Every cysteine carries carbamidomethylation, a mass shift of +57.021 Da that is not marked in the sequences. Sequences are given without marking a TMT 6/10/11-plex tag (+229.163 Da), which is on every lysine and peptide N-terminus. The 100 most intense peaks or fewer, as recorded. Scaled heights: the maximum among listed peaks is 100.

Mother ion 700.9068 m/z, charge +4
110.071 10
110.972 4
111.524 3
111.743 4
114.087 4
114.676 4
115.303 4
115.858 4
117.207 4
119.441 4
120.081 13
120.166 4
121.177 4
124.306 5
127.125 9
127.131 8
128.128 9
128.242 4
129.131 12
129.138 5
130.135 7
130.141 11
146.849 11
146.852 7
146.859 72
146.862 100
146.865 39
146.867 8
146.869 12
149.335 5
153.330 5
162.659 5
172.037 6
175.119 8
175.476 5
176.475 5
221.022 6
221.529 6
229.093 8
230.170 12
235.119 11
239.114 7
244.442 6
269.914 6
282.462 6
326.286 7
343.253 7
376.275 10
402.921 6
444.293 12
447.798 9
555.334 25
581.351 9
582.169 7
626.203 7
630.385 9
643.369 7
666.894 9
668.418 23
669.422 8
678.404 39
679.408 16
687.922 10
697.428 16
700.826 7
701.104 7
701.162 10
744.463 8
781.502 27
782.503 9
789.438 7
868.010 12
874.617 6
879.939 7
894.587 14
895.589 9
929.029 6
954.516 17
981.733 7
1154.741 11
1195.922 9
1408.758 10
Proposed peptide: LPDLIIFLHTLNNIFEPHVAVR [99%]
Modified residues: only the fixed ones | Elemental formula: C130[13C]4H211N32[15N]O32 | Matched intensity: 40% | Bonds covered: 12 of 21 | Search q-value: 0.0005 | Order taken from the database: P2-D3, F7-L8, H9-T10, L11-I14, F15-E16, V19-V21
Marked peaks: 175.119 -> y1, 444.293 -> y4, 581.351 -> y5, 678.404 -> y6, 954.516 -> y8, 1408.758 -> y12, 343.253 -> b1, 555.334 -> b3, 668.418 -> b4, 781.502 -> b5, 894.587 -> b6, 1154.741 -> b8, 789.438 -> y7-H2O, 687.922 -> b10-H2O++, 744.463 -> b11-H2O++, 110.071 -> H immonium, 120.081 -> F immonium, 230.170 -> tag ion, 127.125 -> reporter ion, 127.131 -> reporter ion, 128.128 -> reporter ion, 129.131 -> reporter ion, 129.138 -> reporter ion, 130.135 -> reporter ion, 130.141 -> reporter ion, 669.422 -> b4 13C, 679.408 -> y6 13C, 782.503 -> b5 13C, 895.589 -> b6 13C

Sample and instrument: Organisms in this study: Homo sapiens and Bos taurus. Conditions of this sample: strain: HEK293T; material: cells. Proteolysis was carried out with trypsin. Mass spectrometer Orbitrap Fusion Lumos, fragmentation HCD.